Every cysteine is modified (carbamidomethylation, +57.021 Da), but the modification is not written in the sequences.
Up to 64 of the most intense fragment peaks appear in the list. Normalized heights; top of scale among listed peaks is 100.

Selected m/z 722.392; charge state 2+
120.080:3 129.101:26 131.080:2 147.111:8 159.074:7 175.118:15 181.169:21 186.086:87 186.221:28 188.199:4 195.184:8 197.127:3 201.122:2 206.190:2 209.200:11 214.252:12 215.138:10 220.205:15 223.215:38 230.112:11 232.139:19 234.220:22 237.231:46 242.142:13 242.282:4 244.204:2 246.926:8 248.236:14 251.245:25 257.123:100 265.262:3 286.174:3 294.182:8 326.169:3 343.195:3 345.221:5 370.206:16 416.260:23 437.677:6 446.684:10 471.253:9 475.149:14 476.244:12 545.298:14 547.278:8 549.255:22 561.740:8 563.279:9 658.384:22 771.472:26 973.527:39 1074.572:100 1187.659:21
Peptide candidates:
  (+43.01)-AAAITSDILEALGR	0.85
  other	0.15
Modified residues: carbamylation on the N-terminus
Molecular formula: C61H106N18O22
Monoisotopic mass: 1442.7729 Da
Bonds covered: 11 of 13
Explained peaks: 1074.57 [y10+]; 257.12 [b3+]; 186.09 [b2+]; 973.53 [y9+]; 771.47 [y7+]; 416.26 [y4+]; 658.38 [y6+]; 1187.66 [y11+]; 232.14 [y2+]; 370.21 [b4+]; 175.12 [y1+]; 545.30 [y5+]; 215.14 [IT internal]; 471.25 [b5+]; 345.22 [y3+]; 197.13 [IT-H2O internal]; 286.17 [AIT internal]

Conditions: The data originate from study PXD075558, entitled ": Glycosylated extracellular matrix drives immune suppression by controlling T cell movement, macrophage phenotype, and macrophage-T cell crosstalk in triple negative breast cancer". The sample derives from Homo sapiens. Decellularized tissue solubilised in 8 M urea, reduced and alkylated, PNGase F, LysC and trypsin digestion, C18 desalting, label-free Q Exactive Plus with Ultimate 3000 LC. Protease for the digest: trypsin.